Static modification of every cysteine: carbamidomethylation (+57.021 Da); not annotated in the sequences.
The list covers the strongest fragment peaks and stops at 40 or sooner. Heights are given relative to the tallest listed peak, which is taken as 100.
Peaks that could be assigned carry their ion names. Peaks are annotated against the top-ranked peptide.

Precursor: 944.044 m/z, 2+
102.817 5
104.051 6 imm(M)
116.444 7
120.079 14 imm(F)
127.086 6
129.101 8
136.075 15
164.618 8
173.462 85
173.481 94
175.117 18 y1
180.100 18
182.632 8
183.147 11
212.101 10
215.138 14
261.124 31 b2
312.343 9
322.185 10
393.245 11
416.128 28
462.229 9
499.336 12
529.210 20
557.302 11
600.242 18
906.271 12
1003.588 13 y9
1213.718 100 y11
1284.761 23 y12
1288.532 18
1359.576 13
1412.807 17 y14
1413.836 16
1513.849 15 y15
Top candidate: LM[+15.9949]ITGAAPISAPVLTFLR [highly likely]
Elemental formula: C87H147N21O23S; Share of listed intensity explained: 33%; Stretches of unproven order: L1-M2, G5-A6, P8-I9, S10-L17

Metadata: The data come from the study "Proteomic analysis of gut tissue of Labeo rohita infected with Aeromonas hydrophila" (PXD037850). Organism(s): Labeo rohita. Sample conditions: material: intestine tissue; treatment: vehicle (PBS injection); time: 48 hours post infection. Cleaved with trypsin. Data were collected with HCD fragmentation on Orbitrap Fusion.